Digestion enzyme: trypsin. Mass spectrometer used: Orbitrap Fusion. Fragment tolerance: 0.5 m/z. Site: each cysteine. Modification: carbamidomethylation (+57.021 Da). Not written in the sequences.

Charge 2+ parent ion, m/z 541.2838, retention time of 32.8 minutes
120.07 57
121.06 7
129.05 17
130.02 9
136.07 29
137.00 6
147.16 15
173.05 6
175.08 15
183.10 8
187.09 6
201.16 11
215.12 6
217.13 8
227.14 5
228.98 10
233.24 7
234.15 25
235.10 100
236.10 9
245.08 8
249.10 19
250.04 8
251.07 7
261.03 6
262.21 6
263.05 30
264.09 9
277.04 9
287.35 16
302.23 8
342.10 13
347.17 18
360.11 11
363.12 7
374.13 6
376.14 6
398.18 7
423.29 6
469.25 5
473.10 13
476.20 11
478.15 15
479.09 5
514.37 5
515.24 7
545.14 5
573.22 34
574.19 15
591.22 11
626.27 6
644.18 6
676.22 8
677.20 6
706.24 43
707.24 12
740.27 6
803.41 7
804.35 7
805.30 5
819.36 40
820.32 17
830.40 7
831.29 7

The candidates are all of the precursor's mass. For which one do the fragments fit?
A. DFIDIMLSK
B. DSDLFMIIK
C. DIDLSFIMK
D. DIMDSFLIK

Candidate A, DFIDIMLSK. Matched b and y ions per candidate: 9 for A, 1 for B, 3 for C and 4 for D.

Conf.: 99%
Assigned peaks: 235.10 = a2 | 120.07 = imm. F | 706.24 = y6 | 819.36 = y7 | 263.05 = b2 | 234.15 = y2 | 347.17 = y3 | 820.32 = y7 isotope | 129.05 = y1-H2O | 478.15 = y4 | 147.16 = y1 | 473.10 = b4-H2O | 707.24 = y6 isotope | 591.22 = y5 | 217.13 = y2-NH3 | 245.08 = b2-H2O | 830.40 = b7-H2O | 376.14 = b3 | 479.09 = y4 isotope